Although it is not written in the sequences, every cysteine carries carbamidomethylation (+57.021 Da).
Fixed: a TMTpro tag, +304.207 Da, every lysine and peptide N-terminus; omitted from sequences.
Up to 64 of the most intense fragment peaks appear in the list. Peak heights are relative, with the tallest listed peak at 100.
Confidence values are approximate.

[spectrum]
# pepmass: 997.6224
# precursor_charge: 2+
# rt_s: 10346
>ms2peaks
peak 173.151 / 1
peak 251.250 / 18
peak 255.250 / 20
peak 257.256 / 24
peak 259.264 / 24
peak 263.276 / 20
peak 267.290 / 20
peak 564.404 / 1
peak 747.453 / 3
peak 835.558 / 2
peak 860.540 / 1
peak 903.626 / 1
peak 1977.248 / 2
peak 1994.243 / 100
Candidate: TLLDILADGTILK
Confidence in the match: high, 90%
Molecular formula: C79[13C]14H162N16[15N]4O26 | Error: -0.9 ppm | Share of listed intensity explained: 45% | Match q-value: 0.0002 | Residues the ladder does not order: T1-D4, L6-D8, G9-I11, L12-K13
Ions assigned: 564.40 -> y(2), 747.45 -> b(4), 835.56 -> y(5), 860.54 -> b(5), 1994.24 -> precursor

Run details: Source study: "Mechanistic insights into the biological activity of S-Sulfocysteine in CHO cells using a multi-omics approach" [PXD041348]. The analysed material came from Cricetulus griseus. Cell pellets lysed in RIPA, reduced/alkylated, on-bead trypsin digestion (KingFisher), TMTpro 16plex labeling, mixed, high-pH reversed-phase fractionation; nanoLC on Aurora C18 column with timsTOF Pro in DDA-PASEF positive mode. Experimental condition: run type: fraction series; strain: CHO-K1 GS; material: cells; extract: tryptic peptides, high pH reversed-phase fraction; fraction: fraction 4. enzyme=trypsin. Instrument used: timsTOF Pro.